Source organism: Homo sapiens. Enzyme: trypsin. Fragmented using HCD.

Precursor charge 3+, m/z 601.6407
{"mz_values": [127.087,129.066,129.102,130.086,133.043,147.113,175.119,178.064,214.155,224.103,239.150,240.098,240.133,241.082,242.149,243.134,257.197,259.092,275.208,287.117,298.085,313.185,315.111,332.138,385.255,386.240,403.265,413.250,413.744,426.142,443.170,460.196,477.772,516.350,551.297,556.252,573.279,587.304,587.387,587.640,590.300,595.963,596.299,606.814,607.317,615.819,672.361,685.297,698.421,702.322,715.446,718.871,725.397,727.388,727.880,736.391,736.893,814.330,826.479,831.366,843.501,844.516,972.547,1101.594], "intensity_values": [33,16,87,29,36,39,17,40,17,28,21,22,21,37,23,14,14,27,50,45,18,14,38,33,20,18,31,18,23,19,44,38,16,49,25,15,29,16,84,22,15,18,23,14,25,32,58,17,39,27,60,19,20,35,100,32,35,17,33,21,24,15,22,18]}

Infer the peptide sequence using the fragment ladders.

At charge 3+, a precursor m/z of 601.6407 gives a neutral mass of 1801.900 Da.

Series: y; read from: C-terminus; start: water plus a proton (19.018):
y1 147.113: +128.095 = K
y2 275.208: +128.095 = K
y3 403.265: +128.057 = Q
y4 516.350: +113.085 = L/I
y5 587.387: +71.037 = A
y6 715.446: +128.059 = Q
y7 843.501: +128.055 = Q
y8 972.547: +129.046 = E
y9 1101.594: +129.047 = E
End of the y ladder to MH+: 701.31 = a gap, left open

With a proton (1.007) as the starting point, the b ladder from the N-terminus reads:
b ion 332.138: +331.131 = a gap, left open
b ion 460.196: +128.058 = Q
b ion 573.279: +113.083 = L/I
b ion 702.322: +129.043 = E
b ion 831.366: +129.044 = E

Reading, N- to C-terminus: [331.131 Da]QLEEEQQALQKK (unresolved stretches are given as masses). I and L are not distinguished.

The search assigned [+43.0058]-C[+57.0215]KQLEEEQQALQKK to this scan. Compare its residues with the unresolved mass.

The gap of 331.131 is [+43.0058]-C[+57.0215]K, calculated 331.131.
Peptide mass: 1801.899 Da (calculated).

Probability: 99%
Peak identities: y1-H2O 129.10 | y1-NH3 130.09 | immonium C(cam) 133.04 | y1 147.11 | int. QL-CO 214.16 | int. EE-H2O 241.08 | int. QL 242.15 | int. LE 243.13 | y2-H2O 257.20 | int. EE 259.09 | y2 275.21 | int. QAL 313.19 | b2-NH3 315.11 | b2 332.14 | y3-H2O 385.26 | y3-NH3 386.24 | y3 403.27 | y7-NH3^2 413.74 | b3-NH3 443.17 | b3 460.20 | y8-H2O^2 477.77 | y4 516.35 | y9^2 551.30 | b4-NH3 556.25 | b4 573.28 | y5 587.39 | precursor-NH3^3 595.96 | precursor-NH3^3 M+1 596.30 | y10-H2O^2 606.81 | y10^2 615.82 | y11^2 672.36 | b5-NH3 685.30 | y6-NH3 698.42 | b5 702.32 | y6 715.45 | y12-H2O^2 727.39 | y12-NH3^2 727.88 | y12^2 736.39 | y12^2 M+1 736.89 | y7-NH3 826.48 | b6 831.37 | y7 843.50 | y8 972.55 | y9 1101.59